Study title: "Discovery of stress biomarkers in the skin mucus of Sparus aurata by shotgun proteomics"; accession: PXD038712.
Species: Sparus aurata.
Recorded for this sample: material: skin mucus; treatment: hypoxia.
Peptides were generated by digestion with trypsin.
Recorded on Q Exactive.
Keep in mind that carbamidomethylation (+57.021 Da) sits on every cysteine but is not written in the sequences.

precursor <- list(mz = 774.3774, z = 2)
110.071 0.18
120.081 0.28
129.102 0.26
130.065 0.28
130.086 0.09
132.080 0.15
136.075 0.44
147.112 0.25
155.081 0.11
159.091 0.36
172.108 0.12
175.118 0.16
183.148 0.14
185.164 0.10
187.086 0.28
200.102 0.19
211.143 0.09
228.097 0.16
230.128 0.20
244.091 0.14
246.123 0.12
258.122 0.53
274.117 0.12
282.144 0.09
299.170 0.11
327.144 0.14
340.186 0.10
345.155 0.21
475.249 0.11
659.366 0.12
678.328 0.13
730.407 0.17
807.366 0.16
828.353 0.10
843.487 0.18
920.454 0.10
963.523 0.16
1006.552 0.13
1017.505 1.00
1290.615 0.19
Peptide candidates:
1. AWSWPIETATEEK (90%)
Calculated monoisotopic mass: 1546.7304 Da; Precursor mass error: +6.4 ppm; Cleavages seen: 7 of 12; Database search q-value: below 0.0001; Source protein: Si:ch211-210b2.2 (LOC115569421, A0A671THX7); Taxon: Sparus aurata; Measured neutral mass: 1546.740 Da
Fragment annotation:
ion	m/z
y1-H2O	129.10
y1-NH3	130.09
y1	147.11
immonium W	159.09
PI-CO internal	183.15
PI internal	211.14
a2	230.13
WS-CO internal	246.12
b2	258.12
WS internal	274.12
b3-H2O	327.14
PIE internal	340.19
b3	345.16
y6	678.33
y7	807.37
y8	920.45
y9	1017.51
y11	1290.62